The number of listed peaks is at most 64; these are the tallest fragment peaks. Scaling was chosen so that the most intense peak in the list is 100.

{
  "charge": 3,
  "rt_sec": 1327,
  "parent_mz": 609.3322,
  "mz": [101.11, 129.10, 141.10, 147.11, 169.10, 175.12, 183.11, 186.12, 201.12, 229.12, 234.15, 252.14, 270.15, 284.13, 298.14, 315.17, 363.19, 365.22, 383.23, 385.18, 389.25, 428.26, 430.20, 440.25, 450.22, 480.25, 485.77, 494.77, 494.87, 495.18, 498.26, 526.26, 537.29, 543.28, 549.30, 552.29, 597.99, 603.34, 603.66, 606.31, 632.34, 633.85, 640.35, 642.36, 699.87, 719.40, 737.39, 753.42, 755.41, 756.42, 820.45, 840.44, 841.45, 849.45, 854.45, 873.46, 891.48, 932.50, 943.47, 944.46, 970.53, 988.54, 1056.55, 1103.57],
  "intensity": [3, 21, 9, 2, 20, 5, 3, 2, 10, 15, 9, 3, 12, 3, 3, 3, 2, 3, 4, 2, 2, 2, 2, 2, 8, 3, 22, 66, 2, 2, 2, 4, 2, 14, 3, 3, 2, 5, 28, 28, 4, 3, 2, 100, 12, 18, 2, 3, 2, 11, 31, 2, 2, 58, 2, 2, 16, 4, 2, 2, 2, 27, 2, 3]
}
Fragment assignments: {"y1+ +R": 175.12, "y3+ +LT": 389.25, "y5+ +NE": 632.34, "y9++": 537.29, "y11++ +PL": 642.36, "y12++ +D": 699.87, "y13++ +I": 756.42, "y15++ +GE": 849.45, "b2+ +KG": 186.12, "b3+ +E": 315.17, "b4+ +I": 428.26, "b5+ +D": 543.28, "b7+ +PL": 753.42, "y8-NH3+": 943.47, "y9-NH3+": 1056.55, "y11-NH3++": 633.85, "y15-H2O++": 840.44, "b2-NH3+": 169.10, "b3-NH3+": 298.14, "b5-NH3+": 526.26, "a1+": 101.11, "parent-NH3+++": 603.66}
Possible identities:
1) KGEIDPLIGRDNELTR 0.99
Chemical formula: C77H132N24O27 | Monoisotopic mass: 1824.9694 Da | Precursor mass error: +3.0 ppm | Explained intensity: 44% | Backbone bonds with an ion: 9 of 15 | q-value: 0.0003 | From protein: ATP-dependent Clp protease ATP-binding subunit ClpA (clpA, A0A4P6HKV8) | Residues: 178-193 | Order not fixed by the main ion series: P6-L7, I8-D11, N12-E13, L14-T15
Probably mixed in: IDPATLGVSESK (2+, m/z 608.83): y1+ 147.11, b2+ 229.12, y2+ 234.15, y3+ 363.19, y4+ 450.22, b5+ 498.26, y6+ 606.31, y7+ 719.40, y8+ 820.45, y9+ 891.48, y10+ 988.54, y11+ 1103.57

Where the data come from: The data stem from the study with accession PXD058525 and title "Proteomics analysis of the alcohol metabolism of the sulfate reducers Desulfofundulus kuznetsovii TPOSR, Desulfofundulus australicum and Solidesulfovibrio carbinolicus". Experimental condition: material: cells; genotype: wild type; treatment: electron donor: methanol; dose: 20 mM; medium: sulfate basal medium with cobalt and vitamin B12; time: mid-exponential phase. Proteins were subjected to digestion with trypsin. Which instrument and fragmentation? Orbitrap Exploris 480 and HCD.